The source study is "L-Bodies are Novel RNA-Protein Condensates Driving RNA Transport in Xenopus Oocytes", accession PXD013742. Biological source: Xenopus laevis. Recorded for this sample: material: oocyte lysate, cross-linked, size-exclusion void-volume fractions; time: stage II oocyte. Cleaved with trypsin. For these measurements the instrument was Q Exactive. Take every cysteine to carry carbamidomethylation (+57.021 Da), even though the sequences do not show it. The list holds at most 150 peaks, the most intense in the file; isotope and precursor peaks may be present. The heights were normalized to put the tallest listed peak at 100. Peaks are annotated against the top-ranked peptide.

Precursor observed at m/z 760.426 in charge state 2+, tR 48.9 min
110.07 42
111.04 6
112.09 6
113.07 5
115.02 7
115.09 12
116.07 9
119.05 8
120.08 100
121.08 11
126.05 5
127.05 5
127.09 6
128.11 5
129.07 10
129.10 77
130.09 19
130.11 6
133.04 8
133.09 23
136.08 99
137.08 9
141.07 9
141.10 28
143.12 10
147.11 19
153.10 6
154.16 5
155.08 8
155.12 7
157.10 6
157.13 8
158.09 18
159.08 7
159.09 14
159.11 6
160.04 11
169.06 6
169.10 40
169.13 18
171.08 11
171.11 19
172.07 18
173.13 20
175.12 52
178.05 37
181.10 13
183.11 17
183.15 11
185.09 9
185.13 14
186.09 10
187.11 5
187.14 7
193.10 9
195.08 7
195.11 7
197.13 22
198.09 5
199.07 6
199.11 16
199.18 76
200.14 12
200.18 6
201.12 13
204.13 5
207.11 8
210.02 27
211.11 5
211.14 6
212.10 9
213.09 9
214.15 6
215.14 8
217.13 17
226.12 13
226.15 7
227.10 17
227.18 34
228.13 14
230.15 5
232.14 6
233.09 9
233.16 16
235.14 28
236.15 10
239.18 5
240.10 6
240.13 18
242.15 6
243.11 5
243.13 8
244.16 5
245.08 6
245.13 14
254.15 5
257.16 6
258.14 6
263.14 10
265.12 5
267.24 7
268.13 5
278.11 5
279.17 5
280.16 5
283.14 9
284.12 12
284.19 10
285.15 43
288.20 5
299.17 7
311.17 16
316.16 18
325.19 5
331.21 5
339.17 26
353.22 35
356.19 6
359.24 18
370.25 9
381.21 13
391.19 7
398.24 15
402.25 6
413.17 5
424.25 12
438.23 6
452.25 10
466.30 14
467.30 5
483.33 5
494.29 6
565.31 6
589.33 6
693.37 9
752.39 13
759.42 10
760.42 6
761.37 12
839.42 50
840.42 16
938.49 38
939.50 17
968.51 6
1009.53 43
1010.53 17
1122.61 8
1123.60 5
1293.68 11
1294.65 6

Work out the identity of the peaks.
| m/z | ion |
|---|---|
| 175.12 | y1 +R |
| 288.20 | y2 +I |
| 359.24 | y3 +A |
| 589.33 | y5 +TE |
| 752.39 | y6 +Y |
| 839.42 | y7 +S |
| 938.49 | y8 +V |
| 1009.53 | y9 +A |
| 1122.61 | y10 +L |
| 1293.68 | y12 +GN |
| 227.18 | b2 +LL |
| 284.19 | b3 +G |
| 398.24 | b4 +N |
| 158.09 | y1-NH3 |
| 381.21 | b4-NH3 |
| 494.29 | b5-NH3 |
| 199.18 | a2 |
| 370.25 | a4 |
| 240.13 | AVS-H2O internal |
| 258.14 | AVS internal |
| 285.15 | LGN internal |
| 299.17 | NLA internal |
| 356.19 | GNLA internal |
| 112.09 | Imm-R-NH3 |
| 136.08 | Imm-Y |
| 137.08 | Imm-Y 13C |
| 200.18 | a2 13C |
| 840.42 | y7 13C |
| 939.50 | y8 13C |
| 1010.53 | y9 13C |

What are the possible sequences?
LLGNLAVSYTEAIR (99%)

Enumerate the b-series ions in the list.
b2, b3 and b4.

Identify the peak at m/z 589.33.
The signal at m/z 589.33 corresponds to y5, namely the last 5 residues (TEAIR), charge 1+.

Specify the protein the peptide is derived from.
GB1/RHD3-type G domain-containing protein (XELAEV_18036221mg, A0A974CJ69), residues 296 to 309; the same sequence is also encoded elsewhere (other genes: 5).